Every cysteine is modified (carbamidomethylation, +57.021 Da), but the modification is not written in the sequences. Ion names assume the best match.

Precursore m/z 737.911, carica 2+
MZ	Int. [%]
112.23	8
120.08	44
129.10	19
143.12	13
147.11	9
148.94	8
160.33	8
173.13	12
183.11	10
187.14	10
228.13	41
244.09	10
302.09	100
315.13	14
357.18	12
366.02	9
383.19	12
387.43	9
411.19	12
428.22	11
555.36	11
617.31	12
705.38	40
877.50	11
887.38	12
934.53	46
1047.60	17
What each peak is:
- 120.08: imm. F
- 129.10: y1-H2O
- 147.11: y1
- 228.13: b2
- 315.13: int(NEA)
- 357.18: b3
- 411.19: b4-NH3
- 428.22: b4
- 877.50: y7
- 934.53: y8
- 1047.60: y9
Leading candidate: LNEALGFLVELEK, 0.99
PTMs: none
Molecular formula: C68H111N15O21
Calculated monoisotopic mass: 1473.8079 Da
Observed mass: 1473.807 Da
Order not shown by the fragments: L1-N2, F7-E12

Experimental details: The sample derives from Arabidopsis thaliana. The sample: strain: Columbia-0; genotype: wild type. Digestion: trypsin. Which instrument and fragmentation? Q Exactive HF and HCD.